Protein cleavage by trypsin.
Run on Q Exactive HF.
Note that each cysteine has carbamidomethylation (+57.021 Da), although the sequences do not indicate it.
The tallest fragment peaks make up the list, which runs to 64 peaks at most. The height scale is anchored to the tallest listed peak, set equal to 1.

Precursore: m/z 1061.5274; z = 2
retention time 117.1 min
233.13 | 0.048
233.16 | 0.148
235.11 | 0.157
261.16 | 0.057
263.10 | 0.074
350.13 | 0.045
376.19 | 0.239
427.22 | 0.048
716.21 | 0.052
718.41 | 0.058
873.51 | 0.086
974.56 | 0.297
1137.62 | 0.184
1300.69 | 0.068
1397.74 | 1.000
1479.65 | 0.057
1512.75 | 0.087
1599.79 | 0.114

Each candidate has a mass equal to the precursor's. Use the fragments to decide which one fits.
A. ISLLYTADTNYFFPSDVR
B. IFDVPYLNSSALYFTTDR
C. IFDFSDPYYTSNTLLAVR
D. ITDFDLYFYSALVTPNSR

C

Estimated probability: 99%
Labelled peaks: 873.51 -> y8+; 974.56 -> y9+; 1137.62 -> y10+; 1300.69 -> y11+; 1397.74 -> y12+; 1512.75 -> y13+; 1599.79 -> y14+; 261.16 -> b2+; 376.19 -> b3+; 233.16 -> a2+; 235.11 -> FS internal; 263.10 -> FD internal; 350.13 -> DFS internal